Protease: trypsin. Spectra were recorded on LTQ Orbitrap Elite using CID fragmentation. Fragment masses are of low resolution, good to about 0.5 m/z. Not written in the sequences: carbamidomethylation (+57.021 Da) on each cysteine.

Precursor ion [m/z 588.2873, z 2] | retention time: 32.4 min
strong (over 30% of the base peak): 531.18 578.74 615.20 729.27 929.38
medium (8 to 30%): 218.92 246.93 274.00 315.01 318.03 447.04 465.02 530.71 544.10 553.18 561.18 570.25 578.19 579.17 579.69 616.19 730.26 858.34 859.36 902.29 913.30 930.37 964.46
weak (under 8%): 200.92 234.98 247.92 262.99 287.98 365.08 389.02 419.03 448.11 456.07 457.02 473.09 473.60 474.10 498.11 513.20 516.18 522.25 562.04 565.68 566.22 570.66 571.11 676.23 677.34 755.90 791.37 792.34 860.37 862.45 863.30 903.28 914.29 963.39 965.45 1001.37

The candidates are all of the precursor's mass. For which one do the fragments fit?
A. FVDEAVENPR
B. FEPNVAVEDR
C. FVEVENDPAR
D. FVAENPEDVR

D - FVAENPEDVR.

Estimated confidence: 0.99
Explained peaks: {"274.00": "y2", "389.02": "y3", "615.20": "y5", "729.27": "y6", "365.08": "y6^2", "858.34": "y7", "929.38": "y8", "246.93": "b2", "318.03": "b3", "447.04": "b4", "561.18": "b5", "902.29": "b8", "1001.37": "b9", "544.10": "b5-NH3", "218.92": "a2", "579.17": "precursor-H2O^2", "448.11": "b4 iso1", "562.04": "b5 iso1", "616.19": "y5 iso1", "730.26": "y6 iso1", "859.36": "y7 iso1", "903.28": "b8 iso1", "930.37": "y8 iso1"}